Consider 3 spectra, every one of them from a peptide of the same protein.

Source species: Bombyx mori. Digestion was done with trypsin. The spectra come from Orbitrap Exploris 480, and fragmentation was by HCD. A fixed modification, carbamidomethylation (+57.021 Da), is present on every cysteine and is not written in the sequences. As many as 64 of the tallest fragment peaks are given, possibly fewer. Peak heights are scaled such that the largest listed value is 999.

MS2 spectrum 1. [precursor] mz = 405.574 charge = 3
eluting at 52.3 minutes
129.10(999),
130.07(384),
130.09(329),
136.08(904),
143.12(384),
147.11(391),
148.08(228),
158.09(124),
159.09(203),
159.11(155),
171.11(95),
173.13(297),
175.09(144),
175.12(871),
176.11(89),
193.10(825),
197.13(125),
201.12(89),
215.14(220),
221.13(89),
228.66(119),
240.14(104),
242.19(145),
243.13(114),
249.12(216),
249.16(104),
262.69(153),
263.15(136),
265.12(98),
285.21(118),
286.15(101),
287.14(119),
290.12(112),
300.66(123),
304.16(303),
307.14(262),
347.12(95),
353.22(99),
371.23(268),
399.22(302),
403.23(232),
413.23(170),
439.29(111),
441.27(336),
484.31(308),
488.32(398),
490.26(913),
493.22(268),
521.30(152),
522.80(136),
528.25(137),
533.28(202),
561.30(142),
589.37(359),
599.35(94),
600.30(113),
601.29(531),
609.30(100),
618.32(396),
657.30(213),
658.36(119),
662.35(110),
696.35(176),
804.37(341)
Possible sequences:
1. LKELIQSVER [0.99]
Fragment assignments:
129.10(999) none,
130.07(384) none,
130.09(329) none,
136.08(904) none,
143.12(384) none,
147.11(391) none,
148.08(228) none,
158.09(124) y1-NH3+,
159.09(203) none,
159.11(155) none,
171.11(95) none,
173.13(297) none,
175.09(144) none,
175.12(871) y1+,
176.11(89) none,
193.10(825) none,
197.13(125) none,
201.12(89) none,
215.14(220) none,
221.13(89) none,
228.66(119) none,
240.14(104) none,
242.19(145) b2+,
243.13(114) none,
249.12(216) none,
249.16(104) none,
262.69(153) none,
263.15(136) none,
265.12(98) none,
285.21(118) none,
286.15(101) none,
287.14(119) y2-NH3+,
290.12(112) none,
300.66(123) y5-H2O++,
304.16(303) y2+,
307.14(262) none,
347.12(95) none,
353.22(99) b3-H2O+,
371.23(268) b3+,
399.22(302) none,
403.23(232) y3+,
413.23(170) none,
439.29(111) none,
441.27(336) none,
484.31(308) b4+,
488.32(398) none,
490.26(913) y4+,
493.22(268) none,
521.30(152) none,
522.80(136) none,
528.25(137) none,
533.28(202) none,
561.30(142) none,
589.37(359) none,
599.35(94) none,
600.30(113) none,
601.29(531) y5-NH3+,
609.30(100) none,
618.32(396) y5+,
657.30(213) none,
658.36(119) none,
662.35(110) none,
696.35(176) none,
804.37(341) none
Likely interfering peptide: IEGIFEDHTR (3+, m/z 406.20): b2+ (243.13), y3+ (413.23), y4+ (528.25), y5+ (657.30), y6+ (804.37)

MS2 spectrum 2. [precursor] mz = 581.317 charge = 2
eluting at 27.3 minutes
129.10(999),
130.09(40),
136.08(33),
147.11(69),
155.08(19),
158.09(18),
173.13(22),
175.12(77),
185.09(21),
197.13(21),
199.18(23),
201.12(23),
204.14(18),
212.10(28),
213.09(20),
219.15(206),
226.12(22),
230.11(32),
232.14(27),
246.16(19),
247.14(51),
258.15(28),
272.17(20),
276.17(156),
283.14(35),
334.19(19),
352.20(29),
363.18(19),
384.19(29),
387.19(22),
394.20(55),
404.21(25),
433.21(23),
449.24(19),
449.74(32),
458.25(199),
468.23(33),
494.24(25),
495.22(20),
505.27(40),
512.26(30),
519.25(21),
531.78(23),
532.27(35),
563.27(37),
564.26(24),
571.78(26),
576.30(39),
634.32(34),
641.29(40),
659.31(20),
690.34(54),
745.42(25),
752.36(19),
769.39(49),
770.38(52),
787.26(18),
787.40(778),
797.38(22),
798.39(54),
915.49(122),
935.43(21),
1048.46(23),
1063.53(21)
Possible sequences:
1. VFKPNATQEK [0.99]
Fragment assignments:
129.10(999) y1-H2O+,
130.09(40) y1-NH3+,
136.08(33) none,
147.11(69) y1+,
155.08(19) none,
158.09(18) none,
173.13(22) none,
175.12(77) none,
185.09(21) none,
197.13(21) none,
199.18(23) none,
201.12(23) none,
204.14(18) none,
212.10(28) int(PN),
213.09(20) none,
219.15(206) a2+,
226.12(22) none,
230.11(32) int(TQ),
232.14(27) none,
246.16(19) none,
247.14(51) b2+,
258.15(28) y2-H2O+,
272.17(20) none,
276.17(156) int(FK),
283.14(35) int(PNA),
334.19(19) none,
352.20(29) none,
363.18(19) none,
384.19(29) none,
387.19(22) none,
394.20(55) y7++,
404.21(25) y3+,
433.21(23) none,
449.24(19) y8-H2O++,
449.74(32) y8-NH3++,
458.25(199) y8++,
468.23(33) none,
494.24(25) none,
495.22(20) none,
505.27(40) y4+,
512.26(30) none,
519.25(21) none,
531.78(23) y9++,
532.27(35) none,
563.27(37) none,
564.26(24) none,
571.78(26) none,
576.30(39) y5+,
634.32(34) none,
641.29(40) int(PNATQE),
659.31(20) none,
690.34(54) y6+,
745.42(25) none,
752.36(19) none,
769.39(49) y7-H2O+,
770.38(52) y7-NH3+,
787.26(18) none,
787.40(778) y7+,
797.38(22) none,
798.39(54) none,
915.49(122) y8+,
935.43(21) none,
1048.46(23) none,
1063.53(21) none

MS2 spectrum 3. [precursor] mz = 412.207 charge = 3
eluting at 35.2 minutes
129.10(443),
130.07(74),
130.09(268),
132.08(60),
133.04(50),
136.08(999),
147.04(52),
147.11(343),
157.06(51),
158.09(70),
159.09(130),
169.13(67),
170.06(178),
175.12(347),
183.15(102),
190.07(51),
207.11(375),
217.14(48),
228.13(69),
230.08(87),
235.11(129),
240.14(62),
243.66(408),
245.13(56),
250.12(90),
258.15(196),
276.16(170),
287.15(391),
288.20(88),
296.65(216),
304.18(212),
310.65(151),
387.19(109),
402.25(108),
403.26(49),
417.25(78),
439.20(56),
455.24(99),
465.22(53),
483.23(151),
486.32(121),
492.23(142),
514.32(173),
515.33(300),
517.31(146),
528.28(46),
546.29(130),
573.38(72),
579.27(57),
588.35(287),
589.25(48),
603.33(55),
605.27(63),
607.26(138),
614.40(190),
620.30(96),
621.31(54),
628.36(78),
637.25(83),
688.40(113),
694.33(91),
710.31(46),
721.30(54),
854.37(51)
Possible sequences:
1. FRPLNDSEEK [0.99]
Fragment assignments:
129.10(443) y1-H2O+,
130.07(74) none,
130.09(268) y1-NH3+,
132.08(60) none,
133.04(50) none,
136.08(999) none,
147.04(52) none,
147.11(343) y1+,
157.06(51) none,
158.09(70) none,
159.09(130) none,
169.13(67) none,
170.06(178) none,
175.12(347) none,
183.15(102) none,
190.07(51) none,
207.11(375) none,
217.14(48) none,
228.13(69) none,
230.08(87) none,
235.11(129) none,
240.14(62) none,
243.66(408) none,
245.13(56) none,
250.12(90) none,
258.15(196) y2-H2O+,
276.16(170) y2+,
287.15(391) b2-NH3+,
288.20(88) none,
296.65(216) none,
304.18(212) b2+,
310.65(151) none,
387.19(109) y3-H2O+,
402.25(108) none,
403.26(49) none,
417.25(78) none,
439.20(56) none,
455.24(99) none,
465.22(53) none,
483.23(151) none,
486.32(121) a4+,
492.23(142) y4+,
514.32(173) b4+,
515.33(300) none,
517.31(146) none,
528.28(46) none,
546.29(130) none,
573.38(72) none,
579.27(57) none,
588.35(287) none,
589.25(48) y5-H2O+,
603.33(55) none,
605.27(63) none,
607.26(138) y5+,
614.40(190) none,
620.30(96) none,
621.31(54) none,
628.36(78) b5+,
637.25(83) none,
688.40(113) none,
694.33(91) none,
710.31(46) none,
721.30(54) y6+,
854.37(51) none

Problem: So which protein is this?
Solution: Kinesin-like protein (100144600, A1E129).

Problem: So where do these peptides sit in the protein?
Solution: FRPLNDSEEK (19-28), VFKPNATQEK (58-67), LKELIQSVER (765-774).

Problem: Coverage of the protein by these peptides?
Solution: Residue count: 30 covered of 964 total (3%).